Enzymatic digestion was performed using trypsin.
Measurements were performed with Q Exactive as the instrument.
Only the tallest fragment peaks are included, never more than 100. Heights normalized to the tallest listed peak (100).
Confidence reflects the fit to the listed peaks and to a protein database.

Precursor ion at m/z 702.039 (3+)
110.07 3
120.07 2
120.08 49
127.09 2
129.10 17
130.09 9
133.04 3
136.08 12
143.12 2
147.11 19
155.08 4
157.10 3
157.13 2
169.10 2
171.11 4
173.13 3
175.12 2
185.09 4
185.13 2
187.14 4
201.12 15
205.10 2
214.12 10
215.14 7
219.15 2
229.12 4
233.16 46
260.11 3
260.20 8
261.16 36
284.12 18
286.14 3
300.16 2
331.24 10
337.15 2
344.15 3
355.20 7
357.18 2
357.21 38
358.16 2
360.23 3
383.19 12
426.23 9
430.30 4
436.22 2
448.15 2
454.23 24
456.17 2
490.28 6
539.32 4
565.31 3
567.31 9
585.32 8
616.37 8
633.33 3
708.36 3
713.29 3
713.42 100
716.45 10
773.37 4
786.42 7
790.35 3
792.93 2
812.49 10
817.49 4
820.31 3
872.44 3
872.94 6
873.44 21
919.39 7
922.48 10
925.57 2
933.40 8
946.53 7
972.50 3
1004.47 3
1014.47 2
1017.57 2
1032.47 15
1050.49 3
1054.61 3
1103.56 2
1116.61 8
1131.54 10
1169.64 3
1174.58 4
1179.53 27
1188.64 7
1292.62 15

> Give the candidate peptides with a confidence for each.
LFVC(cam)TGEKDELVPGEVAIK
Match confidence: confident

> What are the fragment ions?
imm F 120.08, internal PG-CO 127.09, y1-H2O 129.10, y1-NH3 130.09, imm C(cam) 133.04, internal VA-CO 143.12, y1 147.11, internal PG 155.08, internal AI-CO 157.13, internal VA 171.11, internal AI 185.13, internal EV-CO 201.12, internal EV 229.12, a2 233.16, internal VC(cam) 260.11, y2 260.20, b2 261.16, internal PGE 284.12, internal GEV 286.14, internal EVA 300.16, y3 331.24, internal GEVA 357.18, y7^2 357.21, internal DEL 358.16, b3 360.23, internal VPGE 383.19, y4 430.30, internal C(cam)TGE 448.15, internal PGEVA 454.23, internal PGEVAI 567.31, y11^2 585.32, y6 616.37, y7 713.42, y15^2 792.93, y8 812.49, y16^2 872.94, y17^2 922.48, y9 925.57, b9-H2O 1032.47, b9 1050.49, y10 1054.61, y11 1169.64, b10 1179.53, b11 1292.62

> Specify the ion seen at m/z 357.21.
Peak at m/z 357.21, assigned y7^2: the last 7 residues (PGEVAIK), charge 2+.

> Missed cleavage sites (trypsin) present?
1 in total, after K8.

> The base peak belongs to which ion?
The ion y7 gives the peak at m/z 713.42; it corresponds to the last 7 residues (PGEVAIK), charge 1+.

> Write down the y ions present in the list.
y1, y2, y3, y4, y6, y7, y8, y9, y10, y11, y15, y16 and y17.